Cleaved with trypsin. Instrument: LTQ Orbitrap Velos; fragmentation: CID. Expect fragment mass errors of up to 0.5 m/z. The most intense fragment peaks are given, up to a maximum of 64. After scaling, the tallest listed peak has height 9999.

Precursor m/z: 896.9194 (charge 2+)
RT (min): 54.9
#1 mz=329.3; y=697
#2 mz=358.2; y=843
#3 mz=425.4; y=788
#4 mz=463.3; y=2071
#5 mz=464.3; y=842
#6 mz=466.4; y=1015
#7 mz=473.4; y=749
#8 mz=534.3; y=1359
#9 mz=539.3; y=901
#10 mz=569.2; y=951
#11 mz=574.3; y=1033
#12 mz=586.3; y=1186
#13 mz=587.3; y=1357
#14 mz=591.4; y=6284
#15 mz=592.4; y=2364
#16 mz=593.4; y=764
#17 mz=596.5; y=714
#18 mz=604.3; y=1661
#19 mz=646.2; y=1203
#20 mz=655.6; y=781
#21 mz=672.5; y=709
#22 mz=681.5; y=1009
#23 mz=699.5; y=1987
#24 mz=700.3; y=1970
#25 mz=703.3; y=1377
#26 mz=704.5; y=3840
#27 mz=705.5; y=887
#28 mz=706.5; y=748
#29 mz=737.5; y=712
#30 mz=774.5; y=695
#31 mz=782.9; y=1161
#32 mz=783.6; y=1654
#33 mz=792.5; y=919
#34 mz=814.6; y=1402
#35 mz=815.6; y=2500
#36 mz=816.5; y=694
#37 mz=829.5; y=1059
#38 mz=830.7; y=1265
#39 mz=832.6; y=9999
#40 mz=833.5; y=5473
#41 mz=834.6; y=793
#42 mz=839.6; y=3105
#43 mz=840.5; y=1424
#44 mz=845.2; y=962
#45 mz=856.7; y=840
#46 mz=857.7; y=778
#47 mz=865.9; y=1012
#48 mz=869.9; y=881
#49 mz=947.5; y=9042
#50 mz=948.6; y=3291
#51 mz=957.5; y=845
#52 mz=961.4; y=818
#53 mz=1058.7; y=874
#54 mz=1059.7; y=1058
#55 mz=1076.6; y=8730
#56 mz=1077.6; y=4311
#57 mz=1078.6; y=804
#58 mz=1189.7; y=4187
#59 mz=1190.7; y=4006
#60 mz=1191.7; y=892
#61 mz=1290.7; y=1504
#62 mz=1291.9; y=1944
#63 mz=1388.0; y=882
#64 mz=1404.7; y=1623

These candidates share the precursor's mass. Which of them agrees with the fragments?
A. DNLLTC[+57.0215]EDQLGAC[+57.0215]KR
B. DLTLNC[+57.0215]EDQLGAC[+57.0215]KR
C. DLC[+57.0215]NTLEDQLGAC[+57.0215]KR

C, that is, DLC[+57.0215]NTLEDQLGAC[+57.0215]KR. b and y ions matched in the spectrum: 10 for A, 10 for B and 16 for C.

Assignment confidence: 0.99
Peak identities:
| m/z | ion |
|---|---|
| 832.6 | y7 |
| 947.5 | y8 |
| 1076.6 | y9 |
| 591.4 | y5 |
| 833.5 | y7 isotope |
| 1077.6 | y9 isotope |
| 1189.7 | y10 |
| 704.5 | y6 |
| 948.6 | y8 isotope |
| 839.6 | y14^2+ |
| 592.4 | y5 isotope |
| 463.3 | y3 |
| 699.5 | b6-H2O |
| 604.3 | b5 |
| 1404.7 | y12 |
| 1290.7 | y11 |
| 534.3 | y4 |
| 587.3 | b5-NH3 |
| 586.3 | b5-H2O or y10-H2O^2+ |
| 782.9 | y13^2+ |
| 574.3 | y5-NH3 |
| 705.5 | y6 isotope |
| 464.3 | y3 isotope |
| 961.4 | b8 |